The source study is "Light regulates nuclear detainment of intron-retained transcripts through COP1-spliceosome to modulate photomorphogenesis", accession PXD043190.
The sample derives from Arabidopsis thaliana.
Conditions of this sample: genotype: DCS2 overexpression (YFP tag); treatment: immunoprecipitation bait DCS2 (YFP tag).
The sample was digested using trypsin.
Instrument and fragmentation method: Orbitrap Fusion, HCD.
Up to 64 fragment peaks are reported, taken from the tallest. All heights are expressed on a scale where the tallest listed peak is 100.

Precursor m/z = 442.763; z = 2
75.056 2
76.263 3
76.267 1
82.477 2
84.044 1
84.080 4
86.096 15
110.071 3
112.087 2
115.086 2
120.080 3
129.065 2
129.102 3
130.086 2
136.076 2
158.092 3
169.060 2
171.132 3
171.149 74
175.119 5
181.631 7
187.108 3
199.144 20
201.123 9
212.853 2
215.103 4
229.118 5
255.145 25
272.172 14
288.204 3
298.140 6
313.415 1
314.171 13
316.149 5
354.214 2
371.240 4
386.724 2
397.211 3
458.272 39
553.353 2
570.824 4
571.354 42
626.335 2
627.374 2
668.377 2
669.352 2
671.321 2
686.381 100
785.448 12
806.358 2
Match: VVDISVPR, high
Modified residues: none
Formula: C39H69N11O12
Calculated mass: 883.5127 Da
Bonds covered: 7 of 7
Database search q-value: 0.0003
Precursor neutral mass: 883.511 Da
Stretches of unproven order: none
Peak identities: y1 = 175.119, y2 = 272.172, y3 = 371.240, y4 = 458.272, y5 = 571.354, y6 = 686.381, y7 = 785.448, b2 = 199.144, b3 = 314.171, y1-NH3 = 158.092, y2-NH3 = 255.145, y3-NH3 = 354.214, y6-H2O = 668.377, y6-NH3 = 669.352, a2 = 171.149, int(SV) = 187.108, int(IS) = 201.123, int(VD) = 215.103, int(DI) = 229.118, int(DIS-H2O) = 298.140, int(DIS) = 316.149, imm L/I = 86.096, imm R-NH3 = 112.087